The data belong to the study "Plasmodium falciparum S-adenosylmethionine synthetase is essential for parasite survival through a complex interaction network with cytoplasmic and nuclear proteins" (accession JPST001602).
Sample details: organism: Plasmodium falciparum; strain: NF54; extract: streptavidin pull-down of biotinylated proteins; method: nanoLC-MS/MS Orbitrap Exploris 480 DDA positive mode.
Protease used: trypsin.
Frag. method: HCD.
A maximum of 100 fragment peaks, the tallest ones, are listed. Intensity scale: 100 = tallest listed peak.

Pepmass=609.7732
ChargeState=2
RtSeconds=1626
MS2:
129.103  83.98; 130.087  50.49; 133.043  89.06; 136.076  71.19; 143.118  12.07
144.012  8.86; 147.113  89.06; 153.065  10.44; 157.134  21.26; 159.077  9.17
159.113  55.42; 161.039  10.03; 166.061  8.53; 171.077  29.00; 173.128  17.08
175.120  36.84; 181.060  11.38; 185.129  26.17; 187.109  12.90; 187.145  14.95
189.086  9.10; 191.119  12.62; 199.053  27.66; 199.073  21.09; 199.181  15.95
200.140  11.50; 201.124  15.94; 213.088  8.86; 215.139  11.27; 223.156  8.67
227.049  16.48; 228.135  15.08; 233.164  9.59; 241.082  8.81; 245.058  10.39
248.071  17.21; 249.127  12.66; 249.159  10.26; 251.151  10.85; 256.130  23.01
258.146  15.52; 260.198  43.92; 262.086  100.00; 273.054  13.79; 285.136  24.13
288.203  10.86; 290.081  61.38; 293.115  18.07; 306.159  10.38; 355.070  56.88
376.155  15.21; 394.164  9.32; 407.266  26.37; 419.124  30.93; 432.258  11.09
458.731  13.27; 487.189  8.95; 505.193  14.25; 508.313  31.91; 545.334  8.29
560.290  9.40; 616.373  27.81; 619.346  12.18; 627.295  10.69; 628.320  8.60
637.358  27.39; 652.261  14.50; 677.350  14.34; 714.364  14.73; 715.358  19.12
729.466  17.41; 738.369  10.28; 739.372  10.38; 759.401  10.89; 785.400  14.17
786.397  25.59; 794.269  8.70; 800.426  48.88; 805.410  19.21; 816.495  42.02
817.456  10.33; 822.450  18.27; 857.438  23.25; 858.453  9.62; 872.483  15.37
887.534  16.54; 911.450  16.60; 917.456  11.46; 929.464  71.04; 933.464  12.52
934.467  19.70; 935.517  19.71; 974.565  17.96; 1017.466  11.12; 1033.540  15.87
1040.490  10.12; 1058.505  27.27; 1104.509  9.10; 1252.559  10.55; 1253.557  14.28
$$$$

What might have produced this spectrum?
C[Carbamidomethyl]EEYETFLK
ID confidence: almost certain
Close rivals: n/a

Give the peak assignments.
129.103 is y1-H2O, 130.087 is y1-NH3, 133.043 is a1, 136.076 is Imm-Y, 147.113 is y1, 260.198 is y2, 262.086 is a2, 290.081 is b2, 394.164 is internal YET, 407.266 is y3, 419.124 is b3, 508.313 is y4, 619.346 is y5-H2O, 637.358 is y5, 794.269 is b6-H2O, 800.426 is y6, 911.450 is y7-H2O, 929.464 is y7, 1040.490 is y8-H2O, 1058.505 is y8

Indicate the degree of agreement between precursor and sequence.
The expected m/z is 609.7710, making the error +3.6 ppm.

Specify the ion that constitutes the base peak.
m/z 262.086 represents a2, namely the first 2 residues (CE), charge 1+, minus CO.

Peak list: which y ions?
y1, y2, y3, y4, y5, y6, y7 and y8.